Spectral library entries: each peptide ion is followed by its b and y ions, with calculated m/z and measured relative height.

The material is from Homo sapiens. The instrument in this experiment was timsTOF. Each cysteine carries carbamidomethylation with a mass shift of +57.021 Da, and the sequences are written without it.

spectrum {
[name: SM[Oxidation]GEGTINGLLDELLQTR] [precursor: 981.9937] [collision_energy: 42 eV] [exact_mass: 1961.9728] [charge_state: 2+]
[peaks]
productMz = 276.167, intensity = 643, label = y2
productMz = 404.225, intensity = 331, label = y3
productMz = 421.139, intensity = 735, label = b4
productMz = 517.309, intensity = 1000, label = y4
productMz = 579.208, intensity = 464, label = b6
productMz = 630.393, intensity = 397, label = y5
productMz = 692.292, intensity = 543, label = b7
productMz = 759.436, intensity = 377, label = y6
productMz = 806.335, intensity = 583, label = b8
productMz = 863.356, intensity = 384, label = b9
productMz = 874.463, intensity = 689, label = y7
productMz = 976.440, intensity = 344, label = b10
productMz = 987.547, intensity = 497, label = y8
productMz = 1089.525, intensity = 537, label = b11
productMz = 1100.631, intensity = 265, label = y9
productMz = 1157.652, intensity = 563, label = y10
productMz = 1271.695, intensity = 569, label = y11
productMz = 1384.779, intensity = 510, label = y12
productMz = 1542.849, intensity = 298, label = y14
productMz = 1559.762, intensity = 556, label = b15
}

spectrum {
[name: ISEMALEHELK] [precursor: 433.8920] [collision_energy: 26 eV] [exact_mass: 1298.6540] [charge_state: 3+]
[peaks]
productMz = 389.239, intensity = 1000, label = y3
productMz = 420.235, intensity = 776, label = y7++
productMz = 485.755, intensity = 677, label = y8++
productMz = 526.298, intensity = 329, label = y4
productMz = 593.792, intensity = 578, label = y10++
productMz = 655.341, intensity = 143, label = y5
productMz = 768.425, intensity = 416, label = y6
productMz = 839.462, intensity = 447, label = y7
productMz = 970.503, intensity = 317, label = y8
productMz = 1040.472, intensity = 621, label = b9
}

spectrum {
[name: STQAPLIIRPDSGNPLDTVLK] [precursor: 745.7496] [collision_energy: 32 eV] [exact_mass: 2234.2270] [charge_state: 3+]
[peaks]
productMz = 260.197, intensity = 10, label = y2
productMz = 317.146, intensity = 137, label = b3
productMz = 359.265, intensity = 4, label = y3
productMz = 388.183, intensity = 199, label = b4
productMz = 393.242, intensity = 31, label = y7++
productMz = 450.263, intensity = 23, label = y8++
productMz = 460.313, intensity = 33, label = y4
productMz = 478.774, intensity = 6, label = y9++
productMz = 485.235, intensity = 14, label = b5
productMz = 490.798, intensity = 9, label = b9++
productMz = 522.290, intensity = 12, label = y10++
productMz = 575.340, intensity = 11, label = y5
productMz = 596.838, intensity = 5, label = b11++
productMz = 598.320, intensity = 15, label = b6
productMz = 628.330, intensity = 29, label = y12++
productMz = 640.354, intensity = 22, label = b12++
productMz = 668.865, intensity = 9, label = b13++
productMz = 688.424, intensity = 7, label = y6
productMz = 706.381, intensity = 46, label = y13++
productMz = 711.404, intensity = 31, label = b7
productMz = 725.886, intensity = 10, label = b14++
productMz = 762.923, intensity = 155, label = y14++
productMz = 774.412, intensity = 10, label = b15++
productMz = 785.477, intensity = 22, label = y7
productMz = 819.465, intensity = 55, label = y15++
productMz = 824.488, intensity = 32, label = b8
productMz = 876.007, intensity = 55, label = y16++
productMz = 888.468, intensity = 11, label = b17++
productMz = 899.520, intensity = 3, label = y8
productMz = 924.533, intensity = 1000, label = y17++
productMz = 938.992, intensity = 5, label = b18++
productMz = 956.541, intensity = 7, label = y9
productMz = 960.052, intensity = 298, label = y18++
productMz = 980.589, intensity = 4, label = b9
productMz = 988.526, intensity = 9, label = b19++
productMz = 1024.081, intensity = 120, label = y19++
productMz = 1043.573, intensity = 14, label = y10
productMz = 1045.068, intensity = 7, label = b20++
productMz = 1074.605, intensity = 9, label = y20++
productMz = 1158.600, intensity = 5, label = y11
productMz = 1255.653, intensity = 10, label = y12
productMz = 1336.722, intensity = 8, label = b13
productMz = 1450.765, intensity = 8, label = b14
productMz = 1660.902, intensity = 3, label = b16
}

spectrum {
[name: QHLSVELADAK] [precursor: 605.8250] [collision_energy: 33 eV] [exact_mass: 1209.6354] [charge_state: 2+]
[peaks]
productMz = 218.150, intensity = 901, label = y2
productMz = 379.209, intensity = 884, label = b3
productMz = 404.214, intensity = 446, label = y4
productMz = 466.241, intensity = 884, label = b4
productMz = 517.298, intensity = 604, label = y5
productMz = 646.341, intensity = 537, label = y6
productMz = 694.352, intensity = 364, label = b6
productMz = 745.409, intensity = 322, label = y7
productMz = 832.441, intensity = 1000, label = y8
productMz = 878.473, intensity = 587, label = b8
productMz = 945.525, intensity = 834, label = y9
productMz = 993.500, intensity = 512, label = b9
productMz = 1064.537, intensity = 537, label = b10
}

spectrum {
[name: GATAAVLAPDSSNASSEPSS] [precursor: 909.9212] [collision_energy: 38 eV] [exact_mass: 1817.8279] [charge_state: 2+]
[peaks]
productMz = 290.135, intensity = 555, label = y3
productMz = 372.188, intensity = 258, label = b5
productMz = 471.256, intensity = 211, label = b6
productMz = 584.340, intensity = 356, label = b7
productMz = 655.377, intensity = 1000, label = b8
productMz = 664.278, intensity = 371, label = y7
productMz = 752.430, intensity = 202, label = b9
productMz = 778.321, intensity = 142, label = y8
productMz = 865.353, intensity = 223, label = y9
productMz = 954.489, intensity = 140, label = b11
productMz = 1164.465, intensity = 98, label = y12
productMz = 1226.601, intensity = 178, label = b14
productMz = 1235.502, intensity = 178, label = y13
productMz = 1313.633, intensity = 231, label = b15
productMz = 1348.586, intensity = 145, label = y14
productMz = 1400.665, intensity = 181, label = b16
productMz = 1529.708, intensity = 136, label = b17
productMz = 1589.729, intensity = 140, label = y17
}

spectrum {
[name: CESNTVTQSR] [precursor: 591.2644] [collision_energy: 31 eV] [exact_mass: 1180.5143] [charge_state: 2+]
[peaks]
productMz = 262.151, intensity = 606, label = y2
productMz = 290.081, intensity = 345, label = b2
productMz = 390.210, intensity = 181, label = y3
productMz = 491.257, intensity = 482, label = y4
productMz = 590.326, intensity = 296, label = y5
productMz = 592.203, intensity = 420, label = b5
productMz = 691.373, intensity = 243, label = y6
productMz = 805.416, intensity = 314, label = y7
productMz = 892.448, intensity = 1000, label = y8
productMz = 1007.410, intensity = 208, label = b9
productMz = 1021.491, intensity = 239, label = y9
}

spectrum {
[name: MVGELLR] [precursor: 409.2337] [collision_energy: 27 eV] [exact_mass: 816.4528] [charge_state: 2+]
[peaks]
productMz = 288.203, intensity = 81, label = y2
productMz = 401.287, intensity = 148, label = y3
productMz = 530.264, intensity = 180, label = b5
productMz = 530.330, intensity = 198, label = y4
productMz = 587.351, intensity = 1000, label = y5
productMz = 686.420, intensity = 318, label = y6
}

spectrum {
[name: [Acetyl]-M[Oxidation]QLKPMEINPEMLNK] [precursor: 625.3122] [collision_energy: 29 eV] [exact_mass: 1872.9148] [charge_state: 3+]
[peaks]
productMz = 253.144, intensity = 411, label = y4++
productMz = 366.191, intensity = 801, label = y6++
productMz = 374.240, intensity = 344, label = y3
productMz = 423.213, intensity = 1000, label = y7++
productMz = 458.717, intensity = 444, label = b7++
productMz = 479.755, intensity = 497, label = y8++
productMz = 572.280, intensity = 901, label = b9++
productMz = 620.807, intensity = 450, label = b10++
productMz = 634.323, intensity = 411, label = y5
productMz = 656.344, intensity = 537, label = b5
productMz = 658.323, intensity = 563, label = y11++
productMz = 685.328, intensity = 596, label = b11++
productMz = 731.376, intensity = 371, label = y6
productMz = 845.419, intensity = 252, label = y7
productMz = 916.427, intensity = 457, label = b7
productMz = 958.503, intensity = 722, label = y8
productMz = 1143.554, intensity = 232, label = b9
}

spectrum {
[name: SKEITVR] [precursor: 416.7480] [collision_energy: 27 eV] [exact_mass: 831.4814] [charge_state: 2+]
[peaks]
productMz = 216.134, intensity = 207, label = b2
productMz = 345.177, intensity = 250, label = b3
productMz = 375.235, intensity = 463, label = y3
productMz = 488.319, intensity = 766, label = y4
productMz = 559.309, intensity = 157, label = b5
productMz = 617.362, intensity = 1000, label = y5
productMz = 658.377, intensity = 244, label = b6
productMz = 745.457, intensity = 188, label = y6
}

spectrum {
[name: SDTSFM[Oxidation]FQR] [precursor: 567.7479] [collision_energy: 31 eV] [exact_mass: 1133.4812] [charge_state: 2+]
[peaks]
productMz = 203.066, intensity = 141, label = b2
productMz = 303.178, intensity = 137, label = y2
productMz = 304.114, intensity = 226, label = b3
productMz = 391.146, intensity = 156, label = b4
productMz = 450.246, intensity = 215, label = y3
productMz = 538.214, intensity = 107, label = b5
productMz = 597.281, intensity = 497, label = y4
productMz = 685.250, intensity = 121, label = b6
productMz = 744.350, intensity = 1000, label = y5
productMz = 831.382, intensity = 233, label = y6
productMz = 832.318, intensity = 67, label = b7
productMz = 932.429, intensity = 146, label = y7
productMz = 960.377, intensity = 52, label = b8
productMz = 1047.456, intensity = 56, label = y8
}